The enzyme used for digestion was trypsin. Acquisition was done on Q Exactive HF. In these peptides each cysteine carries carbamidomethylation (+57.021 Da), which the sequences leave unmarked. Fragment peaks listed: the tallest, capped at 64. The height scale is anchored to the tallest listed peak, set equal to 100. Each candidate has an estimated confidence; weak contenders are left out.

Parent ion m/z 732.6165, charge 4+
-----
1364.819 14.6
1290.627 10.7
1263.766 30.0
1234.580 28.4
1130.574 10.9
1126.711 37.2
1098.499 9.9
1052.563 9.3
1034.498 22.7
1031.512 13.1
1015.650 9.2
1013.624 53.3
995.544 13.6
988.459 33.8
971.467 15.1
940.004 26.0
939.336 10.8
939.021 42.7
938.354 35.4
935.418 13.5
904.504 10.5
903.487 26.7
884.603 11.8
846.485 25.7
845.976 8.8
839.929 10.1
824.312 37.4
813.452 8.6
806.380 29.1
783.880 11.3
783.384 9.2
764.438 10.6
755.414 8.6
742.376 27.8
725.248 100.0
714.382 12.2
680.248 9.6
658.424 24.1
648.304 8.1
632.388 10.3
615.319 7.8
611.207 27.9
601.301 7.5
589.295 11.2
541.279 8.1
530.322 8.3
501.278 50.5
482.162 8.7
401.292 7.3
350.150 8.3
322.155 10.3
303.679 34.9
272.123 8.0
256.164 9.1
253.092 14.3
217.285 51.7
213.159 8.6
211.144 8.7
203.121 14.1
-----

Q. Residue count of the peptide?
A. 25 amino acid residues.

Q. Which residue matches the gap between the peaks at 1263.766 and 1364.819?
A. With a residue mass of 101.048, threonine (T) matches the gap of 101.053.

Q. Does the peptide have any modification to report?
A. None to report.

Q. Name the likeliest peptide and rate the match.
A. DHGGDENVNLADYYTHIELIKELIR
Estimated confidence: high
Competing matches: none in contention

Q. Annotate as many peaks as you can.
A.
mz,ion
725.248,b7
1013.624,y8
939.021,y15^2+
824.312,b8
1126.711,y9
938.354,b9
1263.766,y10
611.207,b6
903.487,y14^2+
658.424,y5
1364.819,y11
253.092,b2
995.544,y16^2+
884.603,y7
764.438,y12^2+
632.388,y10^2+
1052.563,y17^2+
845.976,y13^2+
482.162,b5
530.322,y4
401.292,y3

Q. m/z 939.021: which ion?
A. The peak at m/z 939.021 belongs to y15^2+, i.e. the last 15 residues (ADYYTHIELIKELIR), charge 2+.

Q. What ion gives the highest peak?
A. You are looking at b7 at m/z 725.248, which corresponds to the first 7 residues (DHGGDEN), charge 1+.